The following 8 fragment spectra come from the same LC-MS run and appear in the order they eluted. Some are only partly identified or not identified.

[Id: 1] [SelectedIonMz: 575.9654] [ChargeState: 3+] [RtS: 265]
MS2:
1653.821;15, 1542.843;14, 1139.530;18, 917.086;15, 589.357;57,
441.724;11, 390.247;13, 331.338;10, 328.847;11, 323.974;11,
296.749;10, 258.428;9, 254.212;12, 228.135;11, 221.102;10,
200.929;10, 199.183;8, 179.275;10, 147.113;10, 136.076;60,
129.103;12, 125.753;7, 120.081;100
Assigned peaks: none made
Putative IDs: no reliable match

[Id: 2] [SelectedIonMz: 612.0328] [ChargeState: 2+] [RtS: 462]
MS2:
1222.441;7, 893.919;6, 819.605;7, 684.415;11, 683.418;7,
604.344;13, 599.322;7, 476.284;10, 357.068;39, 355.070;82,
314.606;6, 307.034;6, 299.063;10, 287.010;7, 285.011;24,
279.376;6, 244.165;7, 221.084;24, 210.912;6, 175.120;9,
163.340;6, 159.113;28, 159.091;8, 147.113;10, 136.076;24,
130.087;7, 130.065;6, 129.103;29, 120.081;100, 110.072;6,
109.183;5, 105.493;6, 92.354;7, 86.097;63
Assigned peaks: none made
Putative IDs: not identified

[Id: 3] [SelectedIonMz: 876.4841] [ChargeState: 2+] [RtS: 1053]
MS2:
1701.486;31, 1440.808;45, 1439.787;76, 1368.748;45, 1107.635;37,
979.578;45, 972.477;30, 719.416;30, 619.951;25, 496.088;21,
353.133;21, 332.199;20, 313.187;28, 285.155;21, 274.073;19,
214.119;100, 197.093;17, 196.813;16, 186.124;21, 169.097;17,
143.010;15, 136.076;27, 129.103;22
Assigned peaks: 719.416 = y6; 979.578 = y8 +FL; 1107.635 = y9 +Q; 1368.748 = y11 +NF; 1439.787 = y12 +A; 214.119 = b2 +VN; 313.187 = b3 +V; 197.093 = b2-NH3; 186.124 = a2; 285.155 = int NVA
Putative IDs: {"VNVANFQFLFNLGLR": "very likely"}

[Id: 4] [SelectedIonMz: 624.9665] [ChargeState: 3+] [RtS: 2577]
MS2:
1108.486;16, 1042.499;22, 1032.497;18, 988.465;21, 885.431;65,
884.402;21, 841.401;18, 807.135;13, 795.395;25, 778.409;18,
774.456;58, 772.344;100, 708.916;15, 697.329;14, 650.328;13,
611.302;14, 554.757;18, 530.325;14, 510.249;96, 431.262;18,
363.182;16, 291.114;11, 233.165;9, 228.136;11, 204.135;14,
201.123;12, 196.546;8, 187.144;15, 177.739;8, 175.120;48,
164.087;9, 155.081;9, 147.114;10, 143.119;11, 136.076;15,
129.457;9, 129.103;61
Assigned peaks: 175.120 = y1 +R; 363.182 = y3 +GM; 510.249 = y4 +F; 772.344 = y6 +FD; 885.431 = y7 +L; 1032.497 = y8 +F; 841.401 = b7; 988.465 = b8 +F
Putative IDs: {"VNNTHFQFLFDFGMR": "very likely"}

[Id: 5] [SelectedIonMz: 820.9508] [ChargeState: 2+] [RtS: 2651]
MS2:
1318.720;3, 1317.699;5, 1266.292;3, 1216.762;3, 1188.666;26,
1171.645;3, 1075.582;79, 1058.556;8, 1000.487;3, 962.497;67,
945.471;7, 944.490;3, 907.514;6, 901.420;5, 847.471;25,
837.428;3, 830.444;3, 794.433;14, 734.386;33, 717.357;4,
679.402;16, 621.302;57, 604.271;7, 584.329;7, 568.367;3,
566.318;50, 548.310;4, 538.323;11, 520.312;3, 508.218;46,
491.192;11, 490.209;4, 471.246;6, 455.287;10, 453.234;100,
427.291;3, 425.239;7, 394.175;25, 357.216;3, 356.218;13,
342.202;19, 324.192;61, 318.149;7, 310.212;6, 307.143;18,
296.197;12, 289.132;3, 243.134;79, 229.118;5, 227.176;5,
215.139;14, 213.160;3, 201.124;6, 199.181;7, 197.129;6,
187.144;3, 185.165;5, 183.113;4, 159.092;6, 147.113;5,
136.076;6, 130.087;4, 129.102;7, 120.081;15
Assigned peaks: 147.113 = y1 +K; 307.143 = y2 +C[Carbamidomethyl]; 394.175 = y3 +S; 508.218 = y4 +N; 621.302 = y5 +I; 734.386 = y6 +I; 847.471 = y7 +L; 962.497 = y8 +D; 1075.582 = y9 +L; 1188.666 = y10 +I; 1317.699 = y11 +E; 324.192 = b3 +[Gln->pyro-Glu]-QVL; 453.234 = b4 +E; 566.318 = b5 +I; 679.402 = b6 +L; 794.433 = b7 +D; 907.514 = b8 +L; 129.102 = y1-H2O; 130.087 = y1-NH3; 289.132 = y2-H2O; 490.209 = y4-H2O; 491.192 = y4-NH3; 604.271 = y5-NH3; 717.357 = y6-NH3; 830.444 = y7-NH3; 944.490 = y8-H2O; 945.471 = y8-NH3; 1058.556 = y9-NH3; 1171.645 = y10-NH3; 548.310 = b5-H2O; 183.113 = a2; 296.197 = a3; 425.239 = a4; 538.323 = a5; 185.165 = int VL-CO; 199.181 = int IL-CO; 201.124 = int LD-CO; 213.160 = int VL; 215.139 = int LE-CO; 227.176 = int IL; 229.118 = int LD; 243.134 = int LE; 342.202 = int VLE; 356.218 = int LEI; 455.287 = int VLEI; 471.246 = int EILD
Putative IDs: {"[Gln->pyro-Glu]-QVLEILDLIINSC[Carbamidomethyl]K": "near certain"}

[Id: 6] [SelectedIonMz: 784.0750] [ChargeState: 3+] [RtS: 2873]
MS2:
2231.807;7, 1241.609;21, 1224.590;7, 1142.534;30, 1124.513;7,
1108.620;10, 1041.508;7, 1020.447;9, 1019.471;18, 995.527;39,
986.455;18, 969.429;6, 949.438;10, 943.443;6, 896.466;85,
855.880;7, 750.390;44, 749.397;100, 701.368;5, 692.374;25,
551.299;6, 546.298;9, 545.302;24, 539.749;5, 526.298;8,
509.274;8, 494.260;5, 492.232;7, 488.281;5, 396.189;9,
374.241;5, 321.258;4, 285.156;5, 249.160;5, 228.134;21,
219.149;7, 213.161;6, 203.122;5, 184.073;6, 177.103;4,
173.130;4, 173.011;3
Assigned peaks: none made
Putative IDs: unidentified

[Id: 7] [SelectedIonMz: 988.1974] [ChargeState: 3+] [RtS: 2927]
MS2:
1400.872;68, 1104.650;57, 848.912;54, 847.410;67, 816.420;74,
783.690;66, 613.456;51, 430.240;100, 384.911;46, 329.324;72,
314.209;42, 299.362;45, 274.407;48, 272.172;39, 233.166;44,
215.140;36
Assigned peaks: 272.172 = y2 +PR; 430.240 = y4 +SA; 816.420 = y8; 314.209 = int TVL
Putative IDs: {"IITTVLQVISNVIDYNM[Oxidation]NVSEAVSAPR": "toss-up"}

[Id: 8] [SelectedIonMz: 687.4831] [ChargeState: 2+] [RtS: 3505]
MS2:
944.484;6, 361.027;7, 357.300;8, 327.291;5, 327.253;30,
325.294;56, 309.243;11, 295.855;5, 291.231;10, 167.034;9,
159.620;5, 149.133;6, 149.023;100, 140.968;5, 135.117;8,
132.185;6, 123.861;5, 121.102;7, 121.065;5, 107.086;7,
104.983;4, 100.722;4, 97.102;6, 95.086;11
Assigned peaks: none made
Putative IDs: not identified

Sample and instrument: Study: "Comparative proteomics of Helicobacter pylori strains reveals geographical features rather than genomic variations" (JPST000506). Conditions of this sample: organism: Helicobacter pylori. Digestion: trypsin.